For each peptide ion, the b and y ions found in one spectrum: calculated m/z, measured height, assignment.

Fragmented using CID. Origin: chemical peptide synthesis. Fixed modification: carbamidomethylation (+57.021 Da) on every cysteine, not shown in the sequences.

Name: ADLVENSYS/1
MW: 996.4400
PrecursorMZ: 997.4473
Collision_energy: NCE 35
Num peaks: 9
399.224 5 b4
470.188 3 y4
528.266 12 b5
599.231 18 y5
642.309 14 b6
698.299 5 y6
729.341 36 b7
811.383 6 y7
892.405 100 b8

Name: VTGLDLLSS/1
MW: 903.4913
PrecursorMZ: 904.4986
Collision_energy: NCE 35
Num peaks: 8
371.229 3 b4
486.256 10 b5
534.277 2 y5
599.340 39 b6
704.383 4 y7
712.424 100 b7
799.456 21 b8
805.430 7 y8

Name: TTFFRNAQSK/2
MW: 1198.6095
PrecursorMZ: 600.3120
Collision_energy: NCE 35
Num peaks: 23
203.103 7 b2
234.145 27 y2
327.174 3 b5^2+
350.171 2 b3
352.196 2 y6^2+
362.203 4 y3
419.714 3 b7^2+
425.730 7 y7^2+
433.241 7 y4
483.743 3 b8^2+
497.239 2 b4
499.264 66 y8^2+
527.259 5 b9^2+
547.283 20 y5
549.788 16 y9^2+
653.341 16 b5
703.385 16 y6
767.383 12 b6
838.421 24 b7
850.453 24 y7
966.479 100 b8
997.521 32 y8
1053.511 40 b9

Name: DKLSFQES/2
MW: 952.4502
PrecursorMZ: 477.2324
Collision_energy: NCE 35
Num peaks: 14
235.092 24 y2
244.129 39 b2
357.213 39 b3
360.190 8 b6^2+
363.151 39 y3
419.719 3 y7^2+
424.711 48 b7^2+
444.245 91 b4
510.219 71 y4
591.314 58 b5
597.251 47 y5
710.336 100 y6
719.372 87 b6
848.415 85 b7

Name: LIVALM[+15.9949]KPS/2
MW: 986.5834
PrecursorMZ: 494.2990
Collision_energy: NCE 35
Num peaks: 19
203.103 9 y2
227.175 36 b2
296.162 3 y5^2+
326.244 16 b3
331.198 9 y3
381.215 43 y7^2+
393.251 3 b7^2+
397.281 16 b4
437.757 6 y8^2+
441.778 37 b8^2+
478.233 19 y4
510.365 10 b5
591.317 29 y5
657.400 8 b6
662.354 43 y6
761.423 100 y7
785.495 17 b7
874.507 2 y8
882.548 4 b8

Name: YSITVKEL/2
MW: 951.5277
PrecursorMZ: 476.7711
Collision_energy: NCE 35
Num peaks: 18
244.658 3 y4^2+
251.103 46 b2
261.145 7 y2
295.181 1 y5^2+
346.703 42 b6^2+
351.723 15 y6^2+
364.187 4 b3
389.239 30 y3
395.239 1 y7^2+
411.224 7 b7^2+
465.234 14 b4
488.308 27 y4
564.303 9 b5
589.356 100 y5
692.398 41 b6
702.440 95 y6
789.472 20 y7
821.440 22 b7

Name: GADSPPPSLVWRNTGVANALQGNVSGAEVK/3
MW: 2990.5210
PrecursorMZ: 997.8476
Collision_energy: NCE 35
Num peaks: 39
331.125 3 b4
428.178 3 b5
503.282 6 y5
590.314 16 y6
679.357 3 y14^2+
689.383 6 y7
768.384 3 b15^2+
803.426 9 y8
817.918 9 b16^2+
822.399 6 b9
853.436 6 b17^2+
860.447 53 y9
910.458 6 b18^2+
921.468 6 b10
942.998 12 y19^2+
945.977 16 b19^2+
988.506 16 y10
1036.038 22 y20^2+
1066.548 28 b21^2+
1085.572 16 y21^2+
1101.590 34 y11
1107.547 3 b11
1142.114 6 y22^2+
1152.080 3 b23^2+
1172.627 12 y12
1185.630 3 y23^2+
1201.614 19 b24^2+
1234.156 22 y24^2+
1245.130 3 b25^2+
1273.641 9 b26^2+
1282.683 100 y25^2+
1286.670 19 y13
1331.209 94 y26^2+
1357.707 19 y14
1373.681 9 b28^2+
1374.725 19 y27^2+
1377.691 3 b13
1423.215 3 b29^2+
1432.239 6 y28^2+

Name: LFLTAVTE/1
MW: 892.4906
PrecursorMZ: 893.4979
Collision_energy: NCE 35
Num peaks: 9
374.244 2 b3
419.214 2 y4
475.292 3 b4
520.261 6 y5
546.329 24 b5
633.345 10 y6
645.397 100 b6
746.445 36 b7
780.414 2 y7

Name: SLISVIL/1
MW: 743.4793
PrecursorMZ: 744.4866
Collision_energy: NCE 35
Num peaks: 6
314.207 3 b3
401.239 2 b4
431.286 3 y4
500.308 58 b5
544.370 3 y5
613.392 100 b6

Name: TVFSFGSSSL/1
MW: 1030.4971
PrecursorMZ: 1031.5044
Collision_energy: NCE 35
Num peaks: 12
393.198 1 y4
435.224 4 b4
450.219 7 y5
582.292 12 b5
597.288 39 y6
639.314 13 b6
684.320 40 y7
726.346 21 b7
813.378 39 b8
831.388 100 y8
900.410 52 b9
930.457 3 y9